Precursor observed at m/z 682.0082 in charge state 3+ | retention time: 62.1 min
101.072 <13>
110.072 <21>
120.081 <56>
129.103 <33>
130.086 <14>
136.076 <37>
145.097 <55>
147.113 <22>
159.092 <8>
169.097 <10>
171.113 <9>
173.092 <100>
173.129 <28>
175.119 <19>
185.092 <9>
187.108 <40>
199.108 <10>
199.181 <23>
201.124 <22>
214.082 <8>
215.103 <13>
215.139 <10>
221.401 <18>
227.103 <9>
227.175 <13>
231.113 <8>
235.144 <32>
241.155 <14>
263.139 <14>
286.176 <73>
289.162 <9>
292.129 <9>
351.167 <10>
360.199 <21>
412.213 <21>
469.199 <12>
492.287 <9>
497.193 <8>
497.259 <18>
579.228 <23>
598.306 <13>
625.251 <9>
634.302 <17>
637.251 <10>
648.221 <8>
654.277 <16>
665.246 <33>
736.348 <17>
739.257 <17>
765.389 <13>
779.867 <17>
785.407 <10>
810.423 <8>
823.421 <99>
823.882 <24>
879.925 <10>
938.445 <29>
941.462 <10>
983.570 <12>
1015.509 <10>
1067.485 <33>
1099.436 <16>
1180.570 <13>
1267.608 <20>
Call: TALLSSGFSLEDPQTHANR
Match confidence: almost certain
Also possible: none found
Molecular formula: C87H138N26O31
Monoisotopic mass: 2043.0021 Da
Bonds covered: 14 of 18
Observed mass: 2043.003 Da
Stretches of unproven order: T1-A2, L4-S5, G7-F8, P13-Q14
Peak identities: {"101.072": "imm. Q", "110.072": "imm. H", "120.081": "imm. F", "145.097": "a2", "173.092": "b2", "173.129": "LS-CO internal", "175.119": "y1", "199.181": "LL-CO internal", "201.124": "LS internal", "227.175": "LL internal", "286.176": "b3", "289.162": "y2", "292.129": "SGF internal", "360.199": "y3", "412.213": "y7^2", "497.259": "y4", "598.306": "y5", "634.302": "y11^2", "736.348": "y13^2", "779.867": "y14^2", "823.421": "y7", "879.925": "y16^2", "938.445": "y8", "1067.485": "y9", "1180.570": "y10", "1267.608": "y11"}

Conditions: Sample species: Homo sapiens. Experimental condition: material: kidney tissue; method: LC-MS/MS, Q Exactive HF. Fragmentation | HCD.